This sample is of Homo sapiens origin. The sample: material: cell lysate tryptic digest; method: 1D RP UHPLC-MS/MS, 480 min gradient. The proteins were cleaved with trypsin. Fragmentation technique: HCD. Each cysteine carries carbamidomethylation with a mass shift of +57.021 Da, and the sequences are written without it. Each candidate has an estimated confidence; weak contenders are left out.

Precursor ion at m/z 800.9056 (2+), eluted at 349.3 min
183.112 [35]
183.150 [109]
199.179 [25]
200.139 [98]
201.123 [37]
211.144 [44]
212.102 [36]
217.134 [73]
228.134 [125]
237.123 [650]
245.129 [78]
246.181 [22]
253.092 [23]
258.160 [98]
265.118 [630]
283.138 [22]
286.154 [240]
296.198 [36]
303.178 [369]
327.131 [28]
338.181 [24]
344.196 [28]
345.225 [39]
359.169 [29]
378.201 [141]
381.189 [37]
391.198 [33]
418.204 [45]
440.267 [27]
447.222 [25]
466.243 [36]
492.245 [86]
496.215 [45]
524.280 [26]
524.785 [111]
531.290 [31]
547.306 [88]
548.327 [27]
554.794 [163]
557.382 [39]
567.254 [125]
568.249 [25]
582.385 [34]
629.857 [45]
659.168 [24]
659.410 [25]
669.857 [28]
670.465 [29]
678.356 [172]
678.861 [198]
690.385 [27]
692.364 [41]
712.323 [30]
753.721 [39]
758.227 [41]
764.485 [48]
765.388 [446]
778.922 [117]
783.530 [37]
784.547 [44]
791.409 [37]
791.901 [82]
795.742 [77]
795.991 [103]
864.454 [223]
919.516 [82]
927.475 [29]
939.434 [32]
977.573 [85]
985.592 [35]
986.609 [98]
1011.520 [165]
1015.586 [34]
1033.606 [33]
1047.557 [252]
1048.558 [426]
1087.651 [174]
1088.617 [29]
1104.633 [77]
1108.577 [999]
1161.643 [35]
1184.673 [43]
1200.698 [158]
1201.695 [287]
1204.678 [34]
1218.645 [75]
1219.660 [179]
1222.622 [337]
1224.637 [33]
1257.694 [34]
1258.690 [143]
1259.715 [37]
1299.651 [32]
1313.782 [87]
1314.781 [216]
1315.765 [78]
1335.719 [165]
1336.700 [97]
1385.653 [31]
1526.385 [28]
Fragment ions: 303.178 y2 +QR, 418.204 y3 +D, 531.290 y4 +I, 678.356 y5 +F, 765.388 y6 +S, 864.454 y7 +V, 1011.520 y8 +F, 1108.577 y9 +P, 554.794 y9²⁺, 1222.622 y10 +N, 265.118 b2 +TY, 378.201 b3 +I, 492.245 b4 +N, 286.154 y2-NH3, 237.123 a2, 791.409 prec-H2O²⁺, 791.901 prec-NH3²⁺, 200.139 IN-CO internal, 212.102 NP internal, 217.134 PF-CO internal, 228.134 IN internal, 245.129 PF internal, 344.196 PFV internal, 359.169 NPF internal, 391.198 YIN internal
Plausible peptides:
#1 TYINPFVSFIDQR via the M+1 peak (90%)
Mods: none; Elemental formula: C75H110N18O21; Theoretical neutral mass: 1598.8093 Da; Share of listed intensity explained: 50%; Bond coverage: 10 of 12; Order not shown by the fragments: T1-Y2, Q12-R13